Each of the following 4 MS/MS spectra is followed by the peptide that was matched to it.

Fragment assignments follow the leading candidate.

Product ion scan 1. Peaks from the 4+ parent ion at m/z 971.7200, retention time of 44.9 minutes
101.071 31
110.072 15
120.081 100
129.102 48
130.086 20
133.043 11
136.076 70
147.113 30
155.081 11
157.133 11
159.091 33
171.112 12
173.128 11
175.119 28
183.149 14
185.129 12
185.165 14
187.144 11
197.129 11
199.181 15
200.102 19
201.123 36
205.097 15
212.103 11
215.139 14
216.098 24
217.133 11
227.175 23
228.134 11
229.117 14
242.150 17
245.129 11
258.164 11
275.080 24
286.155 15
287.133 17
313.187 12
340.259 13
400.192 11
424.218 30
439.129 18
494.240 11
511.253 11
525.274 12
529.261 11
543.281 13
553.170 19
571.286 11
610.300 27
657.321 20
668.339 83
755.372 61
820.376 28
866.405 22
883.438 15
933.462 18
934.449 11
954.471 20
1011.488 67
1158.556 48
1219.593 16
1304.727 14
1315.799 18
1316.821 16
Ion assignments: 101.071 (imm Q) | 120.081 (imm F) | 129.102 (y1-18) | 130.086 (y1-17) | 133.043 (imm C(cam)) | 136.076 (imm Y) | 147.113 (y1) | 157.133 (internal AL-28) | 159.091 (imm W) | 185.129 (internal AL) | 200.102 (internal QA) | 201.123 (a2) | 205.097 (internal FG) | 216.098 (internal SQ) | 217.133 (internal PF-28) | 229.117 (b2) | 242.150 (internal LQ) | 245.129 (internal PF) | 275.080 (internal NC[Carbamidomethyl]) | 286.155 (internal VW) | 287.133 (internal SQA) | 313.187 (internal QAL) | 424.218 (y4) | 439.129 (internal C[Carbamidomethyl]YD) | 543.281 (b5) | 553.170 (internal NC[Carbamidomethyl]YD) | 571.286 (y5) | 610.300 (b11(2+)) | 657.321 (b6) | 668.339 (y6) | 755.372 (y7) | 820.376 (b7) | 866.405 (y8-17) | 933.462 (b8) | 954.471 (y9) | 1011.488 (y10) | 1158.556 (y11) | 1219.593 (b11)
Peptide call: DLDKANYLSQALQAGTVWVNC[Carbamidomethyl]YDVFGAQSPFGGYK isolated at M+1 [90%]
Bonds covered: 14 of 34; Source protein: Aldehyde dehydrogenase, mitochondrial (ALDH2, P05091)

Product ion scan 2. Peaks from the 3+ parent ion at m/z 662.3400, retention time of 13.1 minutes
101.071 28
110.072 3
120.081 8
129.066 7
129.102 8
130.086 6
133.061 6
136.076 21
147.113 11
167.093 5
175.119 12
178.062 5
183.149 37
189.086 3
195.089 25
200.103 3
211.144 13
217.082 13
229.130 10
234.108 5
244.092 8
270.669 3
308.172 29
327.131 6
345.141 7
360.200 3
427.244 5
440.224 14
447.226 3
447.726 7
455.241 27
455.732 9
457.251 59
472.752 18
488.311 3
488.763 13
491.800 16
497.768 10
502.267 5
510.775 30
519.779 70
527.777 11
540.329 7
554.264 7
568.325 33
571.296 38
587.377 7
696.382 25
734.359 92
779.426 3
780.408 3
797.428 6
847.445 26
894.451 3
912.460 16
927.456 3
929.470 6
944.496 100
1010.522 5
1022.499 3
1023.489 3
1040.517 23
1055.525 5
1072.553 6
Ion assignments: 101.071 (imm Q) | 110.072 (imm H) | 120.081 (imm F) | 136.076 (imm Y) | 167.093 (a2) | 175.119 (y1) | 183.149 (internal PI-28) | 189.086 (internal TD-28) | 195.089 (b2) | 211.144 (internal PI) | 217.082 (internal TD) | 229.130 (y4(2+)) | 244.092 (internal DQ) | 308.172 (b3) | 327.131 (internal QTD-18) | 345.141 (internal QTD) | 360.200 (y3) | 427.244 (a4) | 440.224 (y4-17) | 447.726 (b8-18(2+)) | 455.241 (b4) | 457.251 (y4) | 472.752 (y8(2+)) | 502.267 (internal QPIY) | 540.329 (a5) | 554.264 (y5-17) | 568.325 (b5) | 571.296 (y5) | 696.382 (b6) | 734.359 (y6) | 779.426 (b7-18) | 780.408 (b7-17) | 797.428 (b7) | 847.445 (y7) | 894.451 (b8-18) | 912.460 (b8) | 944.496 (y8) | 1022.499 (b9-18) | 1023.489 (b9-17) | 1040.517 (b9) | 1055.525 (y9-17) | 1072.553 (y9)
Peptide call: GHLFLQTDQPIYNPGQR isolated at M+1 [90%]
Bonds covered: 14 of 16

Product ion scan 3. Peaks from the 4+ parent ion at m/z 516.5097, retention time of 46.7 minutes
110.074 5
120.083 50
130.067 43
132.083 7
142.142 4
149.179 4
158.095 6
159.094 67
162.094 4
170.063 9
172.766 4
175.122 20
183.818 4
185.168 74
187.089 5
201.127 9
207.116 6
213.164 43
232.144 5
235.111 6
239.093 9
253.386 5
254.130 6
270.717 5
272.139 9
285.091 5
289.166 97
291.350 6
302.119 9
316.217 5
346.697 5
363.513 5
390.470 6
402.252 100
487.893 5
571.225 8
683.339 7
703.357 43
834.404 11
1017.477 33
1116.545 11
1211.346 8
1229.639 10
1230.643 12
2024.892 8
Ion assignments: 110.074 (imm H) | 120.083 (imm F) | 158.095 (y1-17) | 159.094 (imm W) | 175.122 (y1) | 185.168 (a2) | 207.116 (internal FS-28) | 213.164 (b2) | 232.144 (y2) | 235.111 (internal FS) | 272.139 (y3-17) | 289.166 (y3) | 302.119 (internal WD) | 402.252 (y4) | 703.357 (y6) | 834.404 (y7) | 1017.477 (b10) | 1116.545 (b11) | 1229.639 (b12) | 1230.643 (b12 isotope)
Peptide call: VLFSGSSDHSVIMWDIGGR [99%]
Bonds covered: 9 of 18; Source protein: WD repeat and FYVE domain-containing protein 2 (WDFY2, Q96P53)

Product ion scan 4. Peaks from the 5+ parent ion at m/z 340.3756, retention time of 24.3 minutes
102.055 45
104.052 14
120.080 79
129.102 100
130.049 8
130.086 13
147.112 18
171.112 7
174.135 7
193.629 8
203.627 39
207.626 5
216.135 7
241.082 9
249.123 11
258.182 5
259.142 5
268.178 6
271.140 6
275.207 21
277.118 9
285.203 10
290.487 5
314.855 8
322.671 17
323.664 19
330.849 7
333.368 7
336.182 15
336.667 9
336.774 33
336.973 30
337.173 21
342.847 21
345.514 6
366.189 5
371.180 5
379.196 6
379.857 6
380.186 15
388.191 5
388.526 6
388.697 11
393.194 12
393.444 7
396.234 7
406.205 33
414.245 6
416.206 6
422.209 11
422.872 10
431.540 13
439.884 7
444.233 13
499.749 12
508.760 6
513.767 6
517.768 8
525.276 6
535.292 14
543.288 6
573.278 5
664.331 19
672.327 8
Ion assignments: 102.055 (imm E) | 104.052 (imm M) | 120.080 (imm F) | 129.102 (y1-18) | 130.086 (y1-17) | 147.112 (y1) | 203.627 (y3(2+)) | 207.626 (b3(2+)) | 216.135 (internal SK) | 249.123 (internal FE-28) | 258.182 (y2-17) | 259.142 (y4-18(2+)) | 268.178 (b2-17) | 271.140 (y6(3+)) | 275.207 (y2) | 277.118 (internal FE) | 285.203 (b2) | 323.664 (y5-18(2+)) | 336.667 (b5(2+)) | 336.774 (precursor-18(5+)) | 336.973 (precursor-17(5+)) | 337.173 (precursor-17(5+) isotope) | 342.847 (y8(3+)) | 345.514 (b8(3+)) | 371.180 (b6-18(2+)) | 380.186 (b6(2+)) | 388.526 (b9(3+)) | 396.234 (b3-18) | 406.205 (y6(2+)) | 414.245 (b3) | 431.540 (b10(3+)) | 444.233 (b7(2+)) | 508.760 (b8-18(2+)) | 513.767 (y8(2+)) | 517.768 (b8(2+)) | 525.276 (b4-18) | 535.292 (y4) | 543.288 (b4) | 573.278 (b9-18(2+)) | 664.331 (y5) | 672.327 (b5)
Peptide call: RKEEESKFEEMKK [99%]
Bonds covered: 11 of 12; Source protein: Nucleobindin-2 (NUCB2, P80303)

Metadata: The sample originates from Homo sapiens. Digestion was done with trypsin. For these spectra the fragmentation method was HCD.